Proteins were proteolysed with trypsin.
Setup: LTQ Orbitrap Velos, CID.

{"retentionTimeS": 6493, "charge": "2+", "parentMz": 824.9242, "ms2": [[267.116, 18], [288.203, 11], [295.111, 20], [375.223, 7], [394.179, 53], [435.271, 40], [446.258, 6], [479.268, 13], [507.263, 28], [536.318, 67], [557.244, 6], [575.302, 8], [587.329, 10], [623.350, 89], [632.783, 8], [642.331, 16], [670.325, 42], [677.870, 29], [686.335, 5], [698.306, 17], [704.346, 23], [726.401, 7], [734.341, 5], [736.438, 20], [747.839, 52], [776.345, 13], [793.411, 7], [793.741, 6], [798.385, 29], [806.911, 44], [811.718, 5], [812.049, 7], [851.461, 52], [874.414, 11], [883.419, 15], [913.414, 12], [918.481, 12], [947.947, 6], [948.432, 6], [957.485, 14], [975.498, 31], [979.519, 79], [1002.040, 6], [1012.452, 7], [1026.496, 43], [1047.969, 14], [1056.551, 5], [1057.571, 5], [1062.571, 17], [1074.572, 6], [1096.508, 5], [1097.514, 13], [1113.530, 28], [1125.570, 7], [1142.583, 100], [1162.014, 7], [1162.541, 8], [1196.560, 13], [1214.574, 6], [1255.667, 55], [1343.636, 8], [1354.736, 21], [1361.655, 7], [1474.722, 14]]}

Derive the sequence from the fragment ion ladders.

The precursor's neutral mass is 1647.834 Da, given m/z 824.9242 and charge 2+.

y ladder, starting at 19.018 for water plus a proton, read from the C-terminus:
y2 288.203: +269.185 = a gap consistent with L/I + R
y3 435.271: +147.068 = F
y4 536.318: +101.047 = T
y5 623.350: +87.032 = S
y6 736.438: +113.088 = L/I
y7 851.461: +115.023 = D
y8 979.519: +128.058 = Q
y9 1142.583: +163.064 = Y
y10 1255.667: +113.084 = L/I
y11 1354.736: +99.069 = V
From the last y ion to the intact peptide (MH+): 294.11 = a gap consistent with F + M(+15.99), or M + Y

b series read N-terminus first; origin at a proton (1.007):
b2 295.111: +294.104 = a gap consistent with F + M(+15.99), or M + Y
b3 394.179: +99.068 = V
b4 507.263: +113.084 = L/I
b5 670.325: +163.062 = Y
b6 798.385: +128.060 = Q
b7 913.414: +115.029 = D
b8 1026.496: +113.082 = L/I
b9 1113.530: +87.034 = S
b10 1214.574: +101.044 = T
b11 1361.655: +147.081 = F
b12 1474.722: +113.067 = L/I
From the last b ion to the whole peptide (MH+ - H2O): 156.11 = R

Partial sequence: {294.104}VLYQDLSTFLR. Read L as L or I.

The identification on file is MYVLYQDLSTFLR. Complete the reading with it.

- MY: calculated 294.104, observed 294.104
Total: 1647.833 Da calculated, 1647.834 Da from the precursor.

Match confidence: confident
Assignments: 1142.58 [y9], 623.35 [y5], 979.52 [y8], 536.32 [y4], 1255.67 [y10], 394.18 [b3], 851.46 [y7], 1026.50 [b8], 670.33 [b5], 435.27 [y3], 677.87 [y11^2], 798.39 [b6], 507.26 [b4], 1113.53 [b9], 1354.74 [y11], 736.44 [y6], 295.11 [b2], 267.12 [a2], 642.33 [a5], 1474.72 [b12], 1196.56 [b10-H2O], 479.27 [a4], 913.41 [b7], 288.20 [y2], 1343.64 [b11-H2O], 1361.66 [b11], 1214.57 [b10], 1096.51 [b9-NH3]